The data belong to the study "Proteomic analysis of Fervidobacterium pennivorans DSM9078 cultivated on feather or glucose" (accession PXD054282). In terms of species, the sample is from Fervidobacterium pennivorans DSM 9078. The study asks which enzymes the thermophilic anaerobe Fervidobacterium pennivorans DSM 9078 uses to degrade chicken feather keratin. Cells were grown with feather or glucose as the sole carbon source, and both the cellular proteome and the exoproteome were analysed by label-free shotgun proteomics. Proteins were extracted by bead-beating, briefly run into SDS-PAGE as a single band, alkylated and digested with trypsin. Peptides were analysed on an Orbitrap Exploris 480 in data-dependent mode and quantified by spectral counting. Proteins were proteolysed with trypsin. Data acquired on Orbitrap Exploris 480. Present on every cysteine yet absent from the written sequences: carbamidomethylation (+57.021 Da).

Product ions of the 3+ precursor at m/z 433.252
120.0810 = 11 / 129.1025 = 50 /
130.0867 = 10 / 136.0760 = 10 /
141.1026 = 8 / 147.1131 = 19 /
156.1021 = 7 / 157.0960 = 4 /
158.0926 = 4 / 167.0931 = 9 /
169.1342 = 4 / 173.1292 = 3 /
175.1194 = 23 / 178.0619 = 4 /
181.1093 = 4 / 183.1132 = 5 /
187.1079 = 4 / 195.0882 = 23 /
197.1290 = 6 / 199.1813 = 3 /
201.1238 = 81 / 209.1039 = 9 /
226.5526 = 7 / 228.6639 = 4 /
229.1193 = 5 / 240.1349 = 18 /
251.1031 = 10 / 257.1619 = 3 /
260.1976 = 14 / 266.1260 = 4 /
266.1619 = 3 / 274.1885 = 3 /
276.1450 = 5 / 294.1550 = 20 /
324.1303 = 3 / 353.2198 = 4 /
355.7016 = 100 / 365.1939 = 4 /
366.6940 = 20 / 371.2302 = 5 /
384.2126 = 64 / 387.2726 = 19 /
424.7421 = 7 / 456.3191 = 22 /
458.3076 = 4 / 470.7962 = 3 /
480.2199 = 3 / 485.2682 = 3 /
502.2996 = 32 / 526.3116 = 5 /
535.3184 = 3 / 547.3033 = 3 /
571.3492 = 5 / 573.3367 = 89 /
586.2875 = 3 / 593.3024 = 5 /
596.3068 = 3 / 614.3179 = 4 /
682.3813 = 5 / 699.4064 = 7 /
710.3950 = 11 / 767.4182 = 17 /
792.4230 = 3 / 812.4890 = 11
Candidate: DIEKIQDPVLK
Confidence: confident, 99%
PTMs: none
Elemental formula: C58H100N14O19
Matched intensity: 29%
Bonds covered: 8 of 10
Taxon: Fervidobacterium pennivorans
Precursor neutral mass: 1296.734 Da
Order taken from the database: D1-I2, P8-V9
Annotated peaks:
120.0810 = 11 = none / 129.1025 = 50 = y1-H2O /
130.0867 = 10 = y1-NH3 / 136.0760 = 10 = none /
141.1026 = 8 = none / 147.1131 = 19 = y1 /
156.1021 = 7 = none / 157.0960 = 4 = none /
158.0926 = 4 = none / 167.0931 = 9 = none /
169.1342 = 4 = none / 173.1292 = 3 = none /
175.1194 = 23 = none / 178.0619 = 4 = none /
181.1093 = 4 = none / 183.1132 = 5 = none /
187.1079 = 4 = none / 195.0882 = 23 = none /
197.1290 = 6 = none / 199.1813 = 3 = none /
201.1238 = 81 = a2 / 209.1039 = 9 = none /
226.5526 = 7 = none / 228.6639 = 4 = y4^2 /
229.1193 = 5 = b2 / 240.1349 = 18 = none /
251.1031 = 10 = none / 257.1619 = 3 = none /
260.1976 = 14 = y2 / 266.1260 = 4 = none /
266.1619 = 3 = none / 274.1885 = 3 = none /
276.1450 = 5 = none / 294.1550 = 20 = none /
324.1303 = 3 = none / 353.2198 = 4 = IEK-H2O internal /
355.7016 = 100 = none / 365.1939 = 4 = none /
366.6940 = 20 = none / 371.2302 = 5 = IEK internal /
384.2126 = 64 = none / 387.2726 = 19 = none /
424.7421 = 7 = none / 456.3191 = 22 = y4 /
458.3076 = 4 = none / 470.7962 = 3 = y8^2 /
480.2199 = 3 = none / 485.2682 = 3 = none /
502.2996 = 32 = none / 526.3116 = 5 = y9-H2O^2 /
535.3184 = 3 = y9^2 / 547.3033 = 3 = none /
571.3492 = 5 = y5 / 573.3367 = 89 = none /
586.2875 = 3 = none / 593.3024 = 5 = none /
596.3068 = 3 = none / 614.3179 = 4 = none /
682.3813 = 5 = y6-NH3 / 699.4064 = 7 = y6 /
710.3950 = 11 = none / 767.4182 = 17 = none /
792.4230 = 3 = none / 812.4890 = 11 = y7